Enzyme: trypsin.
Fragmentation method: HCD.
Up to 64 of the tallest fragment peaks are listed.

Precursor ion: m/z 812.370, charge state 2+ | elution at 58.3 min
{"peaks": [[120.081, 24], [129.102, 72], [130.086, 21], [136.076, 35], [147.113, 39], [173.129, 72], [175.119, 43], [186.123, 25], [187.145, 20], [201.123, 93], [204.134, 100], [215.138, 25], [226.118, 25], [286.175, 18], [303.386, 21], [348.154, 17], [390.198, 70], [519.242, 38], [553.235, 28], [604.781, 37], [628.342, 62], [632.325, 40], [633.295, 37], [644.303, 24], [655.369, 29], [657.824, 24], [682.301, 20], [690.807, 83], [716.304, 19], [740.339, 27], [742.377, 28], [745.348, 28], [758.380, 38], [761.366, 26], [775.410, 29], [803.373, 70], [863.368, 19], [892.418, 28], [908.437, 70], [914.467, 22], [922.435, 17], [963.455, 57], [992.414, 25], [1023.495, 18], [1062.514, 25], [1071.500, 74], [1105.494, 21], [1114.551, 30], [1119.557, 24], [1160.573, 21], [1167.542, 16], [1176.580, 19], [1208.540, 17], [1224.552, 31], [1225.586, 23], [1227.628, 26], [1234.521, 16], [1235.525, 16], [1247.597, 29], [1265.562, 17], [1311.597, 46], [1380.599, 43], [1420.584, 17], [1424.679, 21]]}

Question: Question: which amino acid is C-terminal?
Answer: Lysine, i.e. K.

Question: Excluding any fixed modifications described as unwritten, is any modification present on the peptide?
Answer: Yes - deamidation on N4.

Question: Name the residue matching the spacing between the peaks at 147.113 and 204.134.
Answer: A difference of 57.021 is observed; it matches glycine (G), residue mass 57.021.

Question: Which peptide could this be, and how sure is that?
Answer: GSVN(+0.98)GHYFEIEGEGK
Estimated confidence: 0.99
Competing matches: -

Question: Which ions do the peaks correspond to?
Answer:
mz,ion
120.081,imm. F
129.102,y1-H2O
130.086,y1-NH3
136.076,imm. Y
147.113,y1
186.123,y2-H2O
204.134,y2
226.118,b3-H2O
390.198,y4
519.242,y5
553.235,b6
604.781,y10(2+)
632.325,y6
633.295,y11(2+)
682.301,y12-NH3(2+)
690.807,y12(2+)
716.304,b7
740.339,y13(2+)
761.366,y7
803.373,p-H2O(2+)
863.368,b8
908.437,y8
992.414,b9
1071.500,y9
1105.494,b10
1234.521,b11
1235.525,b11 13C
1265.562,y11
1380.599,y12
1420.584,b13

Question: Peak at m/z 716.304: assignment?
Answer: Ion: b7. m/z: 716.304. Corresponds to the first 7 residues (GSVNGHY), charge 1+.

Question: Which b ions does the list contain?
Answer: b6, b7, b8, b9, b10, b11 and b13.

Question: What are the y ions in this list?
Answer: y1, y2, y4, y5, y6, y7, y8, y9, y10, y11, y12 and y13.

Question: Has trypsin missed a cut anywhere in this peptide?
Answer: Missed sites: 0.